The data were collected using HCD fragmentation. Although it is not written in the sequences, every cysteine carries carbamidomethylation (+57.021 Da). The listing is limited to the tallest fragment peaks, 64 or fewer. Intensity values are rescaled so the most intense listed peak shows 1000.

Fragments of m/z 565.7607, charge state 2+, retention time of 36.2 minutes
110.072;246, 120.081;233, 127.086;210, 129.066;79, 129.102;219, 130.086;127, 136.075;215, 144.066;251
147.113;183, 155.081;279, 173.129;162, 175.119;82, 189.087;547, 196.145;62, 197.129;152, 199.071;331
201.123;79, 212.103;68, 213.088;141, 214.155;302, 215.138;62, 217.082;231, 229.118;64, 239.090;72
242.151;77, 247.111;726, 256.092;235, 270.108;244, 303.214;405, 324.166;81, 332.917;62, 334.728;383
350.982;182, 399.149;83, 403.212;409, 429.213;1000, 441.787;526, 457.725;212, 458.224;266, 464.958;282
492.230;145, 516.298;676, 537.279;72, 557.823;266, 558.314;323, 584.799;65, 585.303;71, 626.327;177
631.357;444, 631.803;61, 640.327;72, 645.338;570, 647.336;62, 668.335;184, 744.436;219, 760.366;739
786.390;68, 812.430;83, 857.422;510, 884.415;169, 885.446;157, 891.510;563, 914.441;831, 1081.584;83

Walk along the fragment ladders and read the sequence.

The precursor sits at m/z 565.7607 with charge 2+, so the neutral mass is 1129.507 Da.

Beginning at water plus a proton (19.018), read the y ions from the C-terminus:
y2 247.111: +228.093 = a gap, perhaps D + L/I, or E + V, or M + P, or N + N
y3 403.212: +156.101 = R
y4 516.298: +113.086 = L/I
y5 645.338: +129.040 = E
y6 760.366: +115.028 = D
y7 857.422: +97.056 = P
y8 914.441: +57.019 = G
The gap from the last y ion to the whole peptide (MH+) is 216.07, which corresponds to a gap, perhaps D + T, or E + S

For the b series, read from the N-terminus and start from a proton (1.007):
b2 217.082: +216.075 = a gap, perhaps D + T, or E + S
b 884.415: +667.333 = unidentified residues
From: last b ion; to: whole peptide (MH+ - H2O); difference: 228.09 = a gap, perhaps M + P, or N + N

Together the steps give [216.075]GPDELR[228.093], with each open stretch written as its mass. Any L could be I.

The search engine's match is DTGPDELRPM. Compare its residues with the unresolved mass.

DT accounts for the 216.075 gap (calc. 216.075).
PM accounts for the 228.093 gap (calc. 228.093).
Calculated mass 1129.507 Da; observed 1129.507 Da.

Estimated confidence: 99%
What each peak is:
429.213	y7^2
914.441	y8
760.366	y6
247.111	y2
516.298	y4
645.338	y5
189.087	a2
857.422	y7
403.212	y3
199.071	b2-18
155.081	int. GP
270.108	int. GPD
256.092	b3-18
217.082	b2
457.725	y8^2
127.086	int. GP-28
884.415	b8
213.088	int. PD
399.149	int. GPDE